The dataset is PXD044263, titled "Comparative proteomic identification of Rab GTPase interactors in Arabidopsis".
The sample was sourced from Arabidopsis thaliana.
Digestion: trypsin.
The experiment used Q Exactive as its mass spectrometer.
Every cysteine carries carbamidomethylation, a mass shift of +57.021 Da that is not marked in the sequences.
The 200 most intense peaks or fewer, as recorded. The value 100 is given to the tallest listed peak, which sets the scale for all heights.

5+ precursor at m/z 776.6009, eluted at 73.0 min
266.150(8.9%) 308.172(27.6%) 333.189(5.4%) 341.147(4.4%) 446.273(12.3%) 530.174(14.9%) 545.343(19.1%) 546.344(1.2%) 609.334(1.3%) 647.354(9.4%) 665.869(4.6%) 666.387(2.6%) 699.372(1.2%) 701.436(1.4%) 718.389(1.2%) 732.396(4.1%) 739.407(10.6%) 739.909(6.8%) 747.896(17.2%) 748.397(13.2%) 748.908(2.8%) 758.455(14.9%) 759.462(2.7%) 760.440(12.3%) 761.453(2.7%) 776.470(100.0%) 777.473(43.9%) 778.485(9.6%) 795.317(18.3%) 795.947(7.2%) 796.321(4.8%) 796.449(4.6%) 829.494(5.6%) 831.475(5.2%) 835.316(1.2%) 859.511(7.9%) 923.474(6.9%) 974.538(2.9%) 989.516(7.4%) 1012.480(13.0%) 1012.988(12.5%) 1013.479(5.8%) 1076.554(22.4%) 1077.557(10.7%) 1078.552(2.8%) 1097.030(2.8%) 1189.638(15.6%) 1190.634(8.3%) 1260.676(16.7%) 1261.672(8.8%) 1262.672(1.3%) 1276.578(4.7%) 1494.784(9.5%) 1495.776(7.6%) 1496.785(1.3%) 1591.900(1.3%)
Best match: VHAPEIIVDKDIFLPPAPSDDDPHALSCAGGVVLASR, probability 99%
Mods: only the fixed ones | Molecular formula: C172H272N46O54S | Theoretical neutral mass: 3877.9673 Da | Share of listed intensity explained: 61% | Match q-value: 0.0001 | Neutral mass: 3877.968 Da | Order not shown by the fragments: V1-A3, P4-I6, K10-D11, P15-A17, P18-D22, G31-V32, A35-R37
Annotated peaks: internal PPA at 266.150; b(3) at 308.172; y(3) at 333.189; y(4) at 446.273; internal PSDDD at 530.174; y(5) at 545.343; y(5) isotope at 546.344; b(11)++ at 609.334; b(6) at 647.354; b(12)++ at 665.869; y(14)++ at 699.372; y(7) at 701.436; b(13)++ at 739.407; b(13)++ isotope at 739.909; y(15)++ at 747.896; y(15)++ isotope at 748.397; y(8) at 758.455; y(8) isotope at 759.462; b(7) at 760.440; b(14)++ at 795.947; b(14)++ isotope at 796.449; y(9) at 829.494; b(8) at 859.511; b(9) at 974.538; y(10) at 989.516; y(20)++ at 1012.480; y(20)++ isotope at 1012.988; y(11) at 1076.554; y(11) isotope at 1077.557; y(11) 2nd isotope at 1078.552; y(12) at 1189.638; y(12) isotope at 1190.634; y(13) at 1260.676; y(13) isotope at 1261.672; y(13) 2nd isotope at 1262.672; y(15) at 1494.784; y(15) isotope at 1495.776; y(15) 2nd isotope at 1496.785